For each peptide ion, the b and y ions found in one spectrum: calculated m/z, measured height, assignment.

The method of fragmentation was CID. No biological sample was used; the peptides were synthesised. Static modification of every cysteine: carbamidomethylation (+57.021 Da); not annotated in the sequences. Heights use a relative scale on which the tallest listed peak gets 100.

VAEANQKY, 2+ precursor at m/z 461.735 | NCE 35
171.113; 39 [b2]
182.081; 24 [y1]
300.155; 14 [b3]
310.176; 9 [y2]
371.193; 23 [b4]
376.682; 8 [y6 2+]
412.201; 7 [y7 2+]
438.235; 14 [y3]
485.235; 4 [b5]
552.278; 25 [y4]
613.294; 11 [b6]
623.315; 41 [y5]
741.389; 31 [b7]
752.357; 100 [y6]
823.394; 20 [y7]

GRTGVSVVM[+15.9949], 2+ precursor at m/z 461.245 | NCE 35
166.053; 47 [y1]
214.130; 3 [b2]
265.122; 45 [y2]
315.178; 1 [b3]
329.188; 2 [b7 2+]
364.190; 9 [y3]
372.199; 2 [b4]
378.722; 12 [b8 2+]
432.734; 8 [y8 2+]
451.222; 14 [y4]
471.267; 17 [b5]
558.299; 7 [b6]
607.312; 2 [y6]
657.368; 52 [b7]
708.360; 6 [y7]
756.436; 100 [b8]

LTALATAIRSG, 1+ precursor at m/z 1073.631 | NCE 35
319.172; 2 [y3]
399.260; 3 [b4]
432.257; 8 [y4]
470.297; 13 [b5]
503.294; 8 [y5]
571.345; 5 [b6]
604.341; 8 [y6]
642.382; 20 [b7]
675.378; 11 [y7]
755.466; 12 [b8]
788.462; 11 [y8]
859.500; 16 [y9]
911.567; 100 [b9]
960.547; 7 [y10]
998.599; 44 [b10]